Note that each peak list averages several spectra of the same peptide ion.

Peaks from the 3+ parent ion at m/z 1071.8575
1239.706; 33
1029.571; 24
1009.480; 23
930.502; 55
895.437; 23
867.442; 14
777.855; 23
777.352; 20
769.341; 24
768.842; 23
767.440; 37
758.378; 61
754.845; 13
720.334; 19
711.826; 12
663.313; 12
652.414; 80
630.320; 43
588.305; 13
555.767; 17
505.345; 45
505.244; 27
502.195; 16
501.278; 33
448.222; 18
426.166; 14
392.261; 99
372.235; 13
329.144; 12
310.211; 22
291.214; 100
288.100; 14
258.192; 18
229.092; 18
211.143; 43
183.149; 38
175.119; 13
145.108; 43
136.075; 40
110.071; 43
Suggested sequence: [+144.1021]-INEEQHNTTNNNYEEPLVYDFLTK[+144.1021]
How sure: secure, 99%
Mods: an iTRAQ 4-plex tag on the N-terminus and an iTRAQ 4-plex tag on K24
Chemical formula: C136[13C]6H213N35[15N]2O48
Theoretical neutral mass: 3212.5506 Da
Intensity explained: 95%
Order taken from the database: T9-N10, Y13-E15, P16-L17
Assigned peaks:
| m/z | ion |
|---|---|
| 291.214 | y1 |
| 392.261 | y2 |
| 652.414 | y4 |
| 758.378 | b5 |
| 930.502 | y6 |
| 505.345 | y3 |
| 211.143 | internal PL |
| 630.320 | b4 |
| 110.071 | H immonium |
| 145.108 | intact tag |
| 136.075 | Y immonium |
| 183.149 | internal PL-CO |
| 767.440 | y5 |
| 1239.706 | y9 |
| 501.278 | b3 |
| 505.244 | b7^2 |
| 769.341 | b12-NH3^2 iso1 |
| 1029.571 | y7 |
| 895.437 | b6 |
| 1009.480 | b7 |
| 777.855 | b12^2 iso1 |
| 768.842 | b12-NH3^2 |
| 310.211 | internal PLV |
| 777.352 | b12^2 |
| 720.334 | b11^2 |
| 229.092 | internal NN |
| 258.192 | b1 |
| 448.222 | b6^2 |
| 555.767 | b8^2 |
| 426.166 | internal YDF |
| 867.442 | a6 |
| 588.305 | internal PLVYD |
| 372.235 | b2 |
| 711.826 | b11-NH3^2 |
| 663.313 | b10^2 |

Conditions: Origin (species): Plasmodium falciparum. Dissociation method: HCD.